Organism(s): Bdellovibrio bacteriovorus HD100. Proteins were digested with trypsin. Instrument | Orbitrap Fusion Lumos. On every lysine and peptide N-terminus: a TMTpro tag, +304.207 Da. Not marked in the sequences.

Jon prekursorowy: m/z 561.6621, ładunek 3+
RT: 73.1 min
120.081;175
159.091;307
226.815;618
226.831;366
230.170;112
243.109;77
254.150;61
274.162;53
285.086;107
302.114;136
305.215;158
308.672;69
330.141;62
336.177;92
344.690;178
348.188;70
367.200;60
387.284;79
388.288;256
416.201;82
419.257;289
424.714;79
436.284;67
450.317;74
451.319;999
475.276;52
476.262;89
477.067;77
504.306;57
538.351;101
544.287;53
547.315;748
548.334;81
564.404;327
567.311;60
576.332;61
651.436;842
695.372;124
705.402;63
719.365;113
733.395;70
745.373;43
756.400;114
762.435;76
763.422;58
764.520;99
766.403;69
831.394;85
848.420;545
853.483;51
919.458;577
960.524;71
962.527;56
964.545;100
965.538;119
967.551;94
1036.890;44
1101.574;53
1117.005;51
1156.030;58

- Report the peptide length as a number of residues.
  Length: 9 residues.

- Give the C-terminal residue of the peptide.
  Lysine (K)

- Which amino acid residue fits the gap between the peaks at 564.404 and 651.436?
  Gap 87.032: serine (S), residue mass 87.032.

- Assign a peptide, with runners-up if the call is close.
  NQWDAISLK (confidence 99%)

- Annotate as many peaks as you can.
  159.091,imm. W
302.114,internal WD
305.215,intact tag
419.257,b1
451.319,y1
547.315,b2
564.404,y2
651.436,y3
705.402,a3
733.395,b3
764.520,y4
831.394,b4-NH3
848.420,b4
919.458,b5
1101.574,b7-H2O

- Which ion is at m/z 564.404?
  You are looking at y2 at m/z 564.404, which corresponds to the last 2 residues (LK), charge 1+.

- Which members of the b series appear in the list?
  b1, b2, b3, b4 and b5.